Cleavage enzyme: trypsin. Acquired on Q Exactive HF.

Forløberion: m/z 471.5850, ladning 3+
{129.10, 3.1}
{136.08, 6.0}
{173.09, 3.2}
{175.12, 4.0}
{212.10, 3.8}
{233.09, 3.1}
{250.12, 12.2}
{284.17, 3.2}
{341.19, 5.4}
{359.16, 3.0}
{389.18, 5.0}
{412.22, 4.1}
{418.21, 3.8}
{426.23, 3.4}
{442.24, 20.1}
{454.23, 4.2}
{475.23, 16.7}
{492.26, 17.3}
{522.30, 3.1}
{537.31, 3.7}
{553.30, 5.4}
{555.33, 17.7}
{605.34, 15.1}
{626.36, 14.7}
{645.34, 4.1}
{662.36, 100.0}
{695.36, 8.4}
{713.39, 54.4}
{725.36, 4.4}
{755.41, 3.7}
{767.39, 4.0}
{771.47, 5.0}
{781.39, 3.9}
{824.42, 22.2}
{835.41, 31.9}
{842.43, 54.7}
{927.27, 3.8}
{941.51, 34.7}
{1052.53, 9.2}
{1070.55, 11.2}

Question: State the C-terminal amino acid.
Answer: Lysine, i.e. K.

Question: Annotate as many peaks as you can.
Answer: 129.10 [y1-H2O], 173.09 [int TA], 284.17 [y2], 341.19 [y3], 359.16 [int GTAE], 442.24 [y4], 454.23 [b5-H2O], 537.31 [y5-H2O], 553.30 [b6-H2O], 555.33 [y5], 626.36 [y6], 713.39 [y7], 824.42 [y8-H2O], 842.43 [y8], 941.51 [y9], 1052.53 [y10-H2O], 1070.55 [y10]

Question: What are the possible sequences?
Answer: {"IGTAEVESALTGHK": 0.99}

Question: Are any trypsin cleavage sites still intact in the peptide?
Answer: No.

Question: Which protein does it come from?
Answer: acetate--CoA ligase (PPAR00522_LOCUS4454, A0A7S0USI9, Polytomella parva), residues 555 to 568; the same sequence is also encoded elsewhere (other genes: 2).

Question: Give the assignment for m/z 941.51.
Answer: What appears at m/z 941.51 is y9, namely the last 9 residues (VESALTGHK), charge 1+.